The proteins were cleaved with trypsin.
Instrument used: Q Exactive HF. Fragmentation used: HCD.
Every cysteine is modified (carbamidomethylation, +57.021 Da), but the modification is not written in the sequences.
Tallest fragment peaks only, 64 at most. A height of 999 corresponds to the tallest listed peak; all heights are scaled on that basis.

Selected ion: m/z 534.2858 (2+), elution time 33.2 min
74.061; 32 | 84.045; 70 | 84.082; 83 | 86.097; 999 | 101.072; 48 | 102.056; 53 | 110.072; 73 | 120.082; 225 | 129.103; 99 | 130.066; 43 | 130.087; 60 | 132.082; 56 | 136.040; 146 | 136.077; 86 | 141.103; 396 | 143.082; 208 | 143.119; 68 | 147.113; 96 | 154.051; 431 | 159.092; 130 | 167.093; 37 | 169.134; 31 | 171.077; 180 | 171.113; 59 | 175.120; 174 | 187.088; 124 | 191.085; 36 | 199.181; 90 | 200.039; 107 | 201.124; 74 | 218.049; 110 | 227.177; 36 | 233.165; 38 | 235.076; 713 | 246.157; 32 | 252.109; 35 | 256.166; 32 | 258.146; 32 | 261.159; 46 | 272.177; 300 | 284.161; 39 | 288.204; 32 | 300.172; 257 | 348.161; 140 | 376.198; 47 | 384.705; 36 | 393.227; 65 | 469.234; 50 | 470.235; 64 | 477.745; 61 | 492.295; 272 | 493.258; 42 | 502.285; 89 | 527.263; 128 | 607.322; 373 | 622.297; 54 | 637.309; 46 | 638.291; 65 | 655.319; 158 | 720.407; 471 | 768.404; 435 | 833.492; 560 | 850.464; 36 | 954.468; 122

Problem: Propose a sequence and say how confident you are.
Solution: SM[+15.9949]IIDVFAR
Assignment confidence: very high
Alternative assignments: none found

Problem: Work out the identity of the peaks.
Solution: {"86.097": "immonium L/I", "120.082": "immonium F", "171.077": "b2-CH4SO", "175.120": "y1", "199.181": "II-CO internal", "227.177": "II internal", "235.076": "b2", "246.157": "y2", "284.161": "b3-CH4SO", "348.161": "b3", "376.198": "y3-NH3", "393.227": "y3", "492.295": "y4", "502.285": "precursor-CH4SO++", "607.322": "y5", "720.407": "y6", "833.492": "y7"}

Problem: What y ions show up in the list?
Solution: y1, y2, y3, y4, y5, y6 and y7.

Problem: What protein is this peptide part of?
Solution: S100 calcium binding protein P (S100P, F6Z563), residues 45 to 53.

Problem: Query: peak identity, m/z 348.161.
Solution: m/z 348.161 is identified as b3, representing the first 3 residues (SMI), charge 1+.